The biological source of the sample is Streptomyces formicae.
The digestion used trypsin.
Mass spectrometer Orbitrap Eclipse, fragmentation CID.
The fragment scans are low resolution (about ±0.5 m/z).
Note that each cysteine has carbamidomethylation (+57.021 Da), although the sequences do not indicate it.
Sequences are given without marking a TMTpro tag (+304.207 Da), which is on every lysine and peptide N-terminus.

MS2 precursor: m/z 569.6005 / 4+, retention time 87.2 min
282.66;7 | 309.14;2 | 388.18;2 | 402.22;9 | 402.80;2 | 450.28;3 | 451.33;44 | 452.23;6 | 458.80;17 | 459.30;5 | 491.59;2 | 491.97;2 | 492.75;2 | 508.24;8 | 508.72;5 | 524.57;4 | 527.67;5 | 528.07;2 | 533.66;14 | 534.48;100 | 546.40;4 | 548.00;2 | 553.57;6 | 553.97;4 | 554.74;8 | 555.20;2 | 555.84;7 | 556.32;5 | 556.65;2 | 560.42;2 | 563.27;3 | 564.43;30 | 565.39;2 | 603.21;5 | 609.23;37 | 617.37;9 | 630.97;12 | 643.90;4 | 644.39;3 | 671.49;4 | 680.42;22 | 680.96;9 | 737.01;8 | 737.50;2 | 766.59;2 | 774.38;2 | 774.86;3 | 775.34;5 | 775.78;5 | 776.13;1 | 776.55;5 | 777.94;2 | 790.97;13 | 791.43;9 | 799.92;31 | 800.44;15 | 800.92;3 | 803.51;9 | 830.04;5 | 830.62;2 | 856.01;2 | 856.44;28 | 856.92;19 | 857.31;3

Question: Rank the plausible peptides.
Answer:
#1 QLAWLVDRPNTLIK: very strong, 99%

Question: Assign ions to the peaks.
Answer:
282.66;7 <?> | 309.14;2 <?> | 388.18;2 <?> | 402.22;9 <b4²⁺> | 402.80;2 <?> | 450.28;3 <?> | 451.33;44 <y1> | 452.23;6 <y1 13C> | 458.80;17 <b5²⁺> | 459.30;5 <?> | 491.59;2 <?> | 491.97;2 <?> | 492.75;2 <?> | 508.24;8 <?> | 508.72;5 <?> | 524.57;4 <?> | 527.67;5 <?> | 528.07;2 <?> | 533.66;14 <?> | 534.48;100 <?> | 546.40;4 <?> | 548.00;2 <?> | 553.57;6 <?> | 553.97;4 <?> | 554.74;8 <?> | 555.20;2 <?> | 555.84;7 <?> | 556.32;5 <?> | 556.65;2 <?> | 560.42;2 <?> | 563.27;3 <?> | 564.43;30 <y2> | 565.39;2 <y2 13C> | 603.21;5 <?> | 609.23;37 <?> | 617.37;9 <b3> | 630.97;12 <y8²⁺> | 643.90;4 <b8²⁺> | 644.39;3 <?> | 671.49;4 <?> | 680.42;22 <y9²⁺> | 680.96;9 <?> | 737.01;8 <y10²⁺> | 737.50;2 <?> | 766.59;2 <?> | 774.38;2 <?> | 774.86;3 <?> | 775.34;5 <?> | 775.78;5 <?> | 776.13;1 <?> | 776.55;5 <?> | 777.94;2 <?> | 790.97;13 <b11-H2O²⁺> | 791.43;9 <?> | 799.92;31 <b11²⁺> | 800.44;15 <?> | 800.92;3 <?> | 803.51;9 <b4> | 830.04;5 <y11²⁺> | 830.62;2 <?> | 856.01;2 <?> | 856.44;28 <b12²⁺ or y12-H2O²⁺> | 856.92;19 <?> | 857.31;3 <?>

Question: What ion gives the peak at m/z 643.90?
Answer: The peak at m/z 643.90 comes from b8²⁺, that is, the first 8 residues (QLAWLVDR), charge 2+.